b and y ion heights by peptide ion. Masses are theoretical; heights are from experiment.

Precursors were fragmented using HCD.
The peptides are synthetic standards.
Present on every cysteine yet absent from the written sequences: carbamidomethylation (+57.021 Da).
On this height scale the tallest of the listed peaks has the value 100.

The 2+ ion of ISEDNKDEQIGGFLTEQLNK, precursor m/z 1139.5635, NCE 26
261.156 25 y2+
374.240 25 y3+
502.298 25 y4+
631.341 25 y5+
687.331 12 b6+
732.389 38 y6+
802.358 25 b7+
845.473 25 y7+
917.471 50 y16++
931.400 25 b8+
974.984 12 y17++
1039.505 12 y18++
1049.563 25 y9+
1059.459 25 b9+
1106.584 100 y10+
1172.543 50 b10+
1219.668 25 y11+

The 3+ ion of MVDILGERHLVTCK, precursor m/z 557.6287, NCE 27
147.113 3 y1+
231.116 13 b2+
307.143 3 y2+
346.143 9 b3+
408.191 5 y3+
457.255 1 y7++
459.227 3 b4+
507.260 3 y4+
526.271 1 b9++
550.287 17 y9++
606.830 21 y10++
620.344 2 y5+
663.372 15 y11++
720.885 100 y12++
770.419 29 y13++

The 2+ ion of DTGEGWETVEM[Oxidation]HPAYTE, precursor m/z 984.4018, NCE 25
148.060 5 y1+
217.082 23 b2+
249.108 28 y2+
274.103 13 b3+
403.146 34 b4+
412.171 12 y3+
460.167 24 b5+
580.261 38 y5+
646.247 53 b6+
717.320 27 y6+
743.301 8 b13++
754.822 11 y12++
775.289 43 b7+
778.820 5 b14++
783.332 7 y13++
847.854 6 y14++
860.351 10 b15++
864.356 28 y7+
876.337 41 b8+
910.875 8 b16++
975.405 87 b9+
993.398 93 y8+
1092.467 53 y9+
1193.514 100 y10+
1322.557 78 y11+
1388.542 9 b12+
1508.636 18 y12+
1556.632 4 b14+
1565.658 32 y13+